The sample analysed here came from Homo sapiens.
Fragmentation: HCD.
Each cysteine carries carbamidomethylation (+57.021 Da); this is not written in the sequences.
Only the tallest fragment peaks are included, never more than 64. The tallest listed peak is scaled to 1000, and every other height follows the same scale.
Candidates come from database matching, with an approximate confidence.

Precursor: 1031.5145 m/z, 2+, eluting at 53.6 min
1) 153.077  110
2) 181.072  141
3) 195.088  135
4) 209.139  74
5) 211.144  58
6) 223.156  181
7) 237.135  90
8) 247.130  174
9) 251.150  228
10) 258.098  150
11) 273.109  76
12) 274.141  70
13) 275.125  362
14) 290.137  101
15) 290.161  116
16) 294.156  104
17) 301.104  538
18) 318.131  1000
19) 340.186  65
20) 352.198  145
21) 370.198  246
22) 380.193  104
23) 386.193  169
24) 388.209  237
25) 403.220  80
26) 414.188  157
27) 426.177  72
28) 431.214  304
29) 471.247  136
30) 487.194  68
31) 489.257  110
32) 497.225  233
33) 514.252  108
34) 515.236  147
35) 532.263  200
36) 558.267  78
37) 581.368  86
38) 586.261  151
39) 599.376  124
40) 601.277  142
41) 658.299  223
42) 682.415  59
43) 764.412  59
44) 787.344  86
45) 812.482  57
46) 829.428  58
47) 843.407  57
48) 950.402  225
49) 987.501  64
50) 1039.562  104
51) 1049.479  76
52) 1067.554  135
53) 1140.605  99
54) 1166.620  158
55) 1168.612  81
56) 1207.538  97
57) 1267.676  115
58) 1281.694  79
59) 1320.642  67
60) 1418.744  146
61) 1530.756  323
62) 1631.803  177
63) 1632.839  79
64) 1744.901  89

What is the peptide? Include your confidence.
[+43.0058]-HHITPLLSAVYEGHVSCV (prob. 0.99)

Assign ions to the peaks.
{"601.277": "y5", "658.299": "y6 +G", "787.344": "y7 +E", "950.402": "y8 +Y", "1049.479": "y9 +V", "1207.538": "y11 +SA", "1320.642": "y12 +L", "1530.756": "y14 +PL", "1631.803": "y15 +T", "1744.901": "y16 +I", "181.072": "b1 +[+43.0058]-H", "318.131": "b2 +H", "431.214": "b3 +I", "532.263": "b4 +T", "514.252": "b4-H2O", "153.077": "a1", "290.137": "a2", "403.220": "a3", "294.156": "internal GHV", "352.198": "internal HIT", "487.194": "internal YEGH", "581.368": "internal PLLSAV"}

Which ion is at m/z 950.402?
The identity of the m/z 950.402 peak is y8: the last 8 residues (YEGHVSCV), charge 1+.